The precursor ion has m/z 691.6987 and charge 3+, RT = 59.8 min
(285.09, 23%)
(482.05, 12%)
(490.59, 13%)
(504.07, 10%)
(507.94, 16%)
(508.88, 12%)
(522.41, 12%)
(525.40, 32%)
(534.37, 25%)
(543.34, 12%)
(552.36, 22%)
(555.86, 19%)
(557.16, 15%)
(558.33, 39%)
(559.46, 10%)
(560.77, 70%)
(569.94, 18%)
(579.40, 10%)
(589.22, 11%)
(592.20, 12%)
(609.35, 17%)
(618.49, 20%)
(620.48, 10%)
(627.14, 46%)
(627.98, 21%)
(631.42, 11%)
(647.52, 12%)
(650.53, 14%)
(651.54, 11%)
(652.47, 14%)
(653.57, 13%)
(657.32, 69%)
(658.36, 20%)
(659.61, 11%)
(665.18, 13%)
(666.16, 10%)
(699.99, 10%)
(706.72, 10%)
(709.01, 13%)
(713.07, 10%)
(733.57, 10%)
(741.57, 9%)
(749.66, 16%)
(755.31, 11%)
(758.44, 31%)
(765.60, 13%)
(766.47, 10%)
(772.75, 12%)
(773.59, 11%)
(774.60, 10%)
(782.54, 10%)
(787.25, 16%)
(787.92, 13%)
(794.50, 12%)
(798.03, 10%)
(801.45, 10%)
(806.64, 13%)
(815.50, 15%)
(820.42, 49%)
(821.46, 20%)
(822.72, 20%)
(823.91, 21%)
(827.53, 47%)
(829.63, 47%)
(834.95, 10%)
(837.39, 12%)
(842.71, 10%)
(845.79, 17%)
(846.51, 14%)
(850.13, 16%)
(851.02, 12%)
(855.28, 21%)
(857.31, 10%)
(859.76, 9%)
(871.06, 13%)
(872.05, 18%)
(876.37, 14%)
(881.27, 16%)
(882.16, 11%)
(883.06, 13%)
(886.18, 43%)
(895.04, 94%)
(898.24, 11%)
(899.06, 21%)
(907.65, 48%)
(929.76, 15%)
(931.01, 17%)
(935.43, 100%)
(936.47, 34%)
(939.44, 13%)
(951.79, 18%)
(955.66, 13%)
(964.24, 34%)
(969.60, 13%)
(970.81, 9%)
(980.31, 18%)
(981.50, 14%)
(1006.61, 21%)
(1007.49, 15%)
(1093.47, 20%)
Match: NGLMLHT(fo)GKSADYVNLALK (outside chance); alternatively NGLMLHTGK(fo)SADYVNLALK (outside chance); alternatively NGLMLHTGKS(fo)ADYVNLALK (outside chance)
Measured neutral mass: 2072.074 Da
Assignments, taking the likeliest candidate:
y5	558.33
y6 +V	657.32
y7 +Y	820.42
y8 +D	935.43
y10 +SA	1093.47
y15(2+)	829.63
y16(2+) +M	895.04
b3 +NGL	285.09
b10(2+)	534.37
b11(2+) +A	569.94
b12(2+) +D	627.14
b13(2+) +Y	709.01
b14(2+) +V	758.44
b15(2+) +N	815.50
b16(2+) +L	872.05
b17(2+) +A	907.65
b18(2+) +L	964.24
b10-H2O(2+)	525.40
b11-H2O(2+)	560.77
y5 13C	559.46
y6 13C	658.36
y7 13C	821.46
y8 13C	936.47

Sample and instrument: Organisms in this study: Mus musculus and Rattus norvegicus. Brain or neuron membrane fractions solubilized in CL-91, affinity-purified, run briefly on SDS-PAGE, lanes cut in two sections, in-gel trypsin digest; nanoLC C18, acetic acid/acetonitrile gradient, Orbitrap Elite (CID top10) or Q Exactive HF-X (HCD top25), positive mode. Experimental condition: material: brain membrane fraction; treatment: affinity purification with anti-NRX1-3; method: Orbitrap Elite, CID top10. The peptides result from digestion with trypsin. For these spectra the fragmentation method was CID. Fragment masses are of low resolution, good to about 0.5 m/z.